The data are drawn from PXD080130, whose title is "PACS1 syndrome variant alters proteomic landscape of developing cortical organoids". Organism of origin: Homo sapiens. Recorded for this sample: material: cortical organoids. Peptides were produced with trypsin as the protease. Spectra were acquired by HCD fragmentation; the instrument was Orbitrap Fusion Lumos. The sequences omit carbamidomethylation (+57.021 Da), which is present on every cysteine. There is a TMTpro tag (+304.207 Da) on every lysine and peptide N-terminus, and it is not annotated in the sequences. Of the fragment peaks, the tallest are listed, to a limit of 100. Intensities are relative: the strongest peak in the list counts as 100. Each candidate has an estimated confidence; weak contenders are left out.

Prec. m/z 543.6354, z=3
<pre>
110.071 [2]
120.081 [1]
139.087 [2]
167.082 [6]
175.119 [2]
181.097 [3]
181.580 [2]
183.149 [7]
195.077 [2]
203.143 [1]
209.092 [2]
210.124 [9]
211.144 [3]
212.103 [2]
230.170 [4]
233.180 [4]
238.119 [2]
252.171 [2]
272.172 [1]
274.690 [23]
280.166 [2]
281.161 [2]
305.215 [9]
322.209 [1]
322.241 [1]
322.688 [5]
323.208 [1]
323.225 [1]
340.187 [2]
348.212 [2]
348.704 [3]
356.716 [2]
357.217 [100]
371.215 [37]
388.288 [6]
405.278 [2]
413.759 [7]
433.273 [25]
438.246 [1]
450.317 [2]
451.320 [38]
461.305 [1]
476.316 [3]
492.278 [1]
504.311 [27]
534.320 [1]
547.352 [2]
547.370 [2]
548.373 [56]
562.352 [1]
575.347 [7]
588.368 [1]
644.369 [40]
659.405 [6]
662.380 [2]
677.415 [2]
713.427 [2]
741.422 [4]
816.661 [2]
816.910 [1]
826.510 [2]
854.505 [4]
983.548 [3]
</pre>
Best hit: QAAS(+79.97)PLEPK
Confidence: high, 99%
Competing matches: none in contention
Theoretical neutral mass: 1627.8832 Da | Precursor error: +0.7 ppm | Intensity explained: 53% | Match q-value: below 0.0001 | Protein match: Nuclear mitotic apparatus protein 1 (NUMA1, Q14980) | Taxon: Homo sapiens | Measured neutral mass: 1627.884 Da | Residues the ladder does not order: S4-L6
Annotated peaks: 183.149 internal PL-CO | 211.144 internal PL | 274.690 y2 2+ | 305.215 whole tag | 340.187 internal PLE | 405.278 a1 | 433.273 b1 | 451.320 y1 | 476.316 a2 | 504.311 b2 | 547.352 a3 | 548.373 y2 | 575.347 b3 | 644.369 b4-H3PO4 | 659.405 y3-H2O | 677.415 y3 | 741.422 b5-H3PO4 | 854.505 b6-H3PO4 | 983.548 b7-H3PO4